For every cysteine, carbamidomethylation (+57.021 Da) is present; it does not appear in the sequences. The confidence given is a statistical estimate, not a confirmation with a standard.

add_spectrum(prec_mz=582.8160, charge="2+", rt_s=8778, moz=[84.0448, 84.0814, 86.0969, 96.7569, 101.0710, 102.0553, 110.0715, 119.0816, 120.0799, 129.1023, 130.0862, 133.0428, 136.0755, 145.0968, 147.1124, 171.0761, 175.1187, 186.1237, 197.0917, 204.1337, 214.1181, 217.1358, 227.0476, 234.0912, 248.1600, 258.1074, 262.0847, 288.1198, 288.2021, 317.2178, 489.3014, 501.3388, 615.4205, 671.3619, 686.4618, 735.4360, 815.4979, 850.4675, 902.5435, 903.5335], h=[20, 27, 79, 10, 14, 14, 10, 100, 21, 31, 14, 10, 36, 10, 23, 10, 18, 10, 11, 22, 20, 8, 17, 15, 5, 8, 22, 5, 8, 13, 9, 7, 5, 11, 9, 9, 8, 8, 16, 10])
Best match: VNTDFVAVATK
Match confidence: secure, 99%
Could also be: nothing close
Theoretical neutral mass: 1163.6186 Da
Bonds covered: 6 of 10
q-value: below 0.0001
Observed mass: 1163.617 Da
Fragment matches:
- 147.1124: y(1) +K
- 248.1600: y(2) +T
- 489.3014: y(5) +AVA
- 735.4360: y(7) +FV
- 850.4675: y(8) +D
- 214.1181: b(2) +VN
- 129.1023: y(1)-H2O
- 130.0862: y(1)-NH3
- 197.0917: b(2)-NH3
- 186.1237: a(2)
- 84.0814: immonium K-NH3
- 120.0799: immonium F

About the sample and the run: Organism of origin: Trichoplax sp. H2. Recorded for this sample: material: whole animals. The digest was prepared with trypsin. The peptide ions were fragmented by HCD; the mass spectrometer was Q Exactive.